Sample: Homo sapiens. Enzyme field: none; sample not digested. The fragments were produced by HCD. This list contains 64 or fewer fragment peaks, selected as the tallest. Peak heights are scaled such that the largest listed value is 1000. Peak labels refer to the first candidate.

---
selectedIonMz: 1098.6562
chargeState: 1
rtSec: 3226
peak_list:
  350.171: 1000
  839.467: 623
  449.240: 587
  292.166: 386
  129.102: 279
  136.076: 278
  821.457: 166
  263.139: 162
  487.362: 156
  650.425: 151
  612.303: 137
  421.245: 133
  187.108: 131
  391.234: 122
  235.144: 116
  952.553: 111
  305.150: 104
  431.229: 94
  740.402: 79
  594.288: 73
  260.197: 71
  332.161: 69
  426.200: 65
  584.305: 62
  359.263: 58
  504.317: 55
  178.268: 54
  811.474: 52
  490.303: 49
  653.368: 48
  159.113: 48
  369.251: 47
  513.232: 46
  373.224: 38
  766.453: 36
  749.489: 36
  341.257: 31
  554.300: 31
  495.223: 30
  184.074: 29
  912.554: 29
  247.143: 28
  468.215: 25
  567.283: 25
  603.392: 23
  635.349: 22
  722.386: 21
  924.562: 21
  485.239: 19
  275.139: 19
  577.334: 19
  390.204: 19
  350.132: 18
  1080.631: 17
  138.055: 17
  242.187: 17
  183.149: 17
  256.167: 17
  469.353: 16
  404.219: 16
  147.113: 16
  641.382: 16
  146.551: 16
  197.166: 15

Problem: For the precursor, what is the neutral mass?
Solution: Computed: 1097.649 Da. Method: (m/z − 1.00728) × 1.

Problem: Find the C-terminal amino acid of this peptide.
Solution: Lysine (K)

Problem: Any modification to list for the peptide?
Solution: Nope.

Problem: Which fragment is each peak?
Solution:
- 129.102: y1-H2O
- 136.076: imm(Y)
- 147.113: y1
- 159.113: a2
- 187.108: b2
- 235.144: int(VY-CO)
- 242.187: y2-H2O
- 260.197: y2
- 263.139: int(VY)
- 292.166: int(YK)
- 341.257: y3-H2O
- 350.171: b3
- 359.263: y3
- 391.234: int(VYK)
- 421.245: a4
- 426.200: int(YVY)
- 431.229: b4-H2O
- 449.240: b4
- 469.353: y4-H2O
- 487.362: y4
- 490.303: int(VYKV)
- 504.317: int(YKVL)
- 554.300: int(YVYK)
- 584.305: a5
- 594.288: b5-H2O
- 612.303: b5
- 650.425: y5
- 722.386: b6-H2O
- 740.402: b6
- 749.489: y6
- 811.474: a7
- 821.457: b7-H2O
- 839.467: b7
- 912.554: y7
- 924.562: a8
- 952.553: b8

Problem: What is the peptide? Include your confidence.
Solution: SVYVYKVLK
Confidence: secure